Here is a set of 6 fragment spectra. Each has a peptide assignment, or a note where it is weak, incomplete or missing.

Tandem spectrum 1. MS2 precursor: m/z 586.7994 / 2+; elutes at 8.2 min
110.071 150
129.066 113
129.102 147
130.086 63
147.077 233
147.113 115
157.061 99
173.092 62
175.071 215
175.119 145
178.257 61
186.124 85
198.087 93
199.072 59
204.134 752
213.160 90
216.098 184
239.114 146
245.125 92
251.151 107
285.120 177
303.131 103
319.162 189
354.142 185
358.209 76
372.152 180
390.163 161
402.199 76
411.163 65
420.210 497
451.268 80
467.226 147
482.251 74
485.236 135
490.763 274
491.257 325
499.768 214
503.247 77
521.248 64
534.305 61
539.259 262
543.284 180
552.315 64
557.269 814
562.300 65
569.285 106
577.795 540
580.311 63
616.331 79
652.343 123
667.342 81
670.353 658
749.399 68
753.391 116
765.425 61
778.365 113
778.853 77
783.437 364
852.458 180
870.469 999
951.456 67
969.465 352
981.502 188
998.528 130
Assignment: none found
Measured neutral mass: 1171.584 Da

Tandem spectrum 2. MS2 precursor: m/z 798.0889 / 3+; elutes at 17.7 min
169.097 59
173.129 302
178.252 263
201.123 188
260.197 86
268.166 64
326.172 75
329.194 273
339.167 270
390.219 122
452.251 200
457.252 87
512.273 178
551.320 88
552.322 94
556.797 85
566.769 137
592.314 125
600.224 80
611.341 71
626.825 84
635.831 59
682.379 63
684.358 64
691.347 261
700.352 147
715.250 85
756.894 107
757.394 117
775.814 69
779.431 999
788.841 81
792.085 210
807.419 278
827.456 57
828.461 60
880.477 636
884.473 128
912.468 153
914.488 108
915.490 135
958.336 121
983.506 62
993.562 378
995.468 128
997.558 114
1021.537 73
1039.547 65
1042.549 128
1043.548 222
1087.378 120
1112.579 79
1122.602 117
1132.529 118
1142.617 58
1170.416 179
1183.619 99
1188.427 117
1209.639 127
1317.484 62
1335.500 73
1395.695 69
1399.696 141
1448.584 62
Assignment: TVTEKPEVIDASELTPAVTTYK
Match confidence: 99%
Explained intensity: 58% | Backbone bonds with an ion: 12 of 21 | Species: Streptococcus sp. | Measured neutral mass: 2391.245 Da | Specificity: one end was not made by the enzyme
Ion assignments: 512.273 y4, 611.341 y5, 682.379 y6, 779.431 y7, 390.219 y7^2, 880.477 y8, 993.562 y9, 1122.602 y10, 1209.639 y11, 1395.695 y13, 201.123 b2, 884.473 b8, 997.558 b9, 1112.579 b10, 556.797 b10^2, 1183.619 b11, 592.314 b11^2, 635.831 b12^2, 1399.696 b13, 700.352 b13^2, 756.894 b14^2, 807.419 b15^2, 626.825 b12-H2O^2, 691.347 b13-H2O^2, 173.129 a2, 792.085 precursor-H2O^3, 169.097 int. PA, 268.166 int. PAV, 326.172 int. PEV, 757.394 b14^2 isotope

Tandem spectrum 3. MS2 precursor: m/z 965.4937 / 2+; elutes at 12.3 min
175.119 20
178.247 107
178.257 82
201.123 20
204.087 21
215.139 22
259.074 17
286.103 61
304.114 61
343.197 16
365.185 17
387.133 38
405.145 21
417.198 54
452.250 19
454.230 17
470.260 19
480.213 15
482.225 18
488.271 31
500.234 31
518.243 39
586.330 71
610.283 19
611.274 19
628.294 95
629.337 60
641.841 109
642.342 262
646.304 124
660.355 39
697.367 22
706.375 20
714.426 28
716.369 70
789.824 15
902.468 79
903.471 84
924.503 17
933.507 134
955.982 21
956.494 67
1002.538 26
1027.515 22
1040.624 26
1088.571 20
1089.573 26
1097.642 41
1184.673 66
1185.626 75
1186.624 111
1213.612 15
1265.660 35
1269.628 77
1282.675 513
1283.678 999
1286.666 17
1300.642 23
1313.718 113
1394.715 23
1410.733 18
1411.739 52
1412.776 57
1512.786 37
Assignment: TELPQFVSYFQQRER isolated at M+2
Match confidence: 30%
Other possibilities: HFSVEGQLEELKDSRR (confidence 20%)
More than one sequence is compatible with the scan.
Measured neutral mass: 1928.973 Da (M+2 peak)
Ion assignments (first sequence): 175.119 y1, 716.369 b6, 902.468 b8, 955.982 precursor-NH3^2, 903.471 b8 isotope

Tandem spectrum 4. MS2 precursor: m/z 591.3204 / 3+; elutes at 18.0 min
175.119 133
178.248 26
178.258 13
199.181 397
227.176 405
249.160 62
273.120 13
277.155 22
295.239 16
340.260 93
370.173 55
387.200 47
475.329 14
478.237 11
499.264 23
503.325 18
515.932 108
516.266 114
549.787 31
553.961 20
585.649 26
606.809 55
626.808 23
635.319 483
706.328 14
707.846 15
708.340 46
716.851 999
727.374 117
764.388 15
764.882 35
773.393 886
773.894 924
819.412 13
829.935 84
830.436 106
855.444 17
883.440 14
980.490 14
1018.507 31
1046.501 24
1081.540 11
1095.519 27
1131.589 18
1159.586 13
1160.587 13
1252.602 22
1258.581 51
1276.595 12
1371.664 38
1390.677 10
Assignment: LLIYGNSNR(+14.02)PSGVPDR
Match confidence: 50%
Measured neutral mass: 1770.939 Da
Ion assignments: 175.119 y1, 387.200 y3, 727.374 y7, 549.787 y10^2, 606.809 y11^2, 635.319 y12^2, 716.851 y13^2, 478.237 y13^3, 773.393 y14^2, 515.932 y14^3, 829.935 y15^2, 227.176 b2, 340.260 b3, 503.325 b4, 273.120 y2-NH3, 370.173 y3-NH3, 1081.540 y10-NH3, 1252.602 y12-NH3, 626.808 y12-NH3^2, 707.846 y13-H2O^2, 708.340 y13-NH3^2, 764.388 y14-H2O^2, 764.882 y14-NH3^2, 199.181 a2, 475.329 a4, 585.649 precursor-NH3^3, 249.160 int. IY-CO, 277.155 int. IY, 516.266 y14^3 isotope, 773.894 y14^2 isotope, 830.436 y15^2 isotope

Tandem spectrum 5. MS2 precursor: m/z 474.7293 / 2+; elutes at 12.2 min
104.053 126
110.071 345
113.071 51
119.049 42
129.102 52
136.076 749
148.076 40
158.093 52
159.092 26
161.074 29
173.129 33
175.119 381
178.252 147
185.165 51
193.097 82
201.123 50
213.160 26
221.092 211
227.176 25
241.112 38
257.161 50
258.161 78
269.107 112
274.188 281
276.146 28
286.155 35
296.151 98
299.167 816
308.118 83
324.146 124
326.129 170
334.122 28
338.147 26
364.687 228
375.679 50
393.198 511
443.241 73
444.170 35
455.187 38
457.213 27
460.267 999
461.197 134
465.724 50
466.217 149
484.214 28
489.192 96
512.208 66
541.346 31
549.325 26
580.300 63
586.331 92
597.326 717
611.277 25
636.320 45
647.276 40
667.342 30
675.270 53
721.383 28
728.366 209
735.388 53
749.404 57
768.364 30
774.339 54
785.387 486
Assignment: YGMHWVR
Match confidence: 99%
Explained intensity: 87% | Backbone bonds with an ion: 6 of 6 | Measured neutral mass: 947.444 Da | Specificity: one end was not made by the enzyme
Ion assignments: 175.119 y1, 274.188 y2, 460.267 y3, 597.326 y4, 299.167 y4^2, 728.366 y5, 364.687 y5^2, 785.387 y6, 393.198 y6^2, 221.092 b2, 489.192 b4, 675.270 b5, 774.339 b6, 158.093 y1-NH3, 257.161 y2-NH3, 443.241 y3-NH3, 580.300 y4-NH3, 768.364 y6-NH3, 334.122 b3-H2O, 193.097 a2, 461.197 a4, 647.276 a5, 465.724 precursor-H2O^2, 466.217 precursor-NH3^2, 241.112 int. MH-CO, 258.161 int. WV-CO, 269.107 int. MH, 286.155 int. WV, 296.151 int. HW-CO, 324.146 int. HW, 326.129 int. GMH, 455.187 int. MHW, 512.208 int. GMHW, 104.053 immonium M, 110.071 immonium H, 136.076 immonium Y, 159.092 immonium W

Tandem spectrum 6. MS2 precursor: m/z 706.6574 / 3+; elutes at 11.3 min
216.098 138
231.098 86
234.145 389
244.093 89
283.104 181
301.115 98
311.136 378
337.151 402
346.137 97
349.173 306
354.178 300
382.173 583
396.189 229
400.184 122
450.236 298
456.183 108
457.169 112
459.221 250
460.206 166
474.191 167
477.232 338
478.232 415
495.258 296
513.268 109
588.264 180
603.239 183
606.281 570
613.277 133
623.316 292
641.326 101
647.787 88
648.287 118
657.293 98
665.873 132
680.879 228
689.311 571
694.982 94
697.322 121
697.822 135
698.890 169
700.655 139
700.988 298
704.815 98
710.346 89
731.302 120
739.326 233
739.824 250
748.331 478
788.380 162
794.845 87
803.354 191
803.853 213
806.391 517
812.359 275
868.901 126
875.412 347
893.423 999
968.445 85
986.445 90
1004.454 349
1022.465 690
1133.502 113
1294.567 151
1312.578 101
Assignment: VD(-18.01)NALQSGNSQESVTEQDSK
Match confidence: 85%
Explained intensity: 74% | Backbone bonds with an ion: 12 of 19 | Measured neutral mass: 2116.950 Da
Ion assignments: 234.145 y2, 349.173 y3, 477.232 y4, 806.391 y7, 893.423 y8, 1022.465 y9, 704.815 y13^2, 748.331 y14^2, 812.359 y15^2, 868.901 y16^2, 311.136 b3, 382.173 b4, 495.258 b5, 623.316 b6, 710.346 b7, 968.445 b10, 1312.578 b13, 459.221 y4-H2O, 460.206 y4-NH3, 588.264 y5-H2O, 689.311 y6-H2O, 788.380 y7-H2O, 875.412 y8-H2O, 1004.454 y9-H2O, 1133.502 y10-NH3, 739.326 y14-H2O^2, 739.824 y14-NH3^2, 803.354 y15-H2O^2, 803.853 y15-NH3^2, 478.232 b5-NH3, 1294.567 b13-H2O, 354.178 a4, 700.655 precursor-H2O^3, 700.988 precursor-NH3^3, 216.098 int. QS, 231.098 int. TE, 244.093 int. QD, 283.104 int. D(-18.01)NA, 346.137 int. SGNS, 396.189 int. D(-18.01)NAL

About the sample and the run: The biological material was derived from Homo sapiens. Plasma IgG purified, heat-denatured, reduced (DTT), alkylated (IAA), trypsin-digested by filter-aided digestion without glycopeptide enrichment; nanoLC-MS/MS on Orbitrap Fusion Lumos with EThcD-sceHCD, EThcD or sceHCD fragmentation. Proteolysis: trypsin. Spectra were recorded on Orbitrap Fusion Lumos using HCD fragmentation.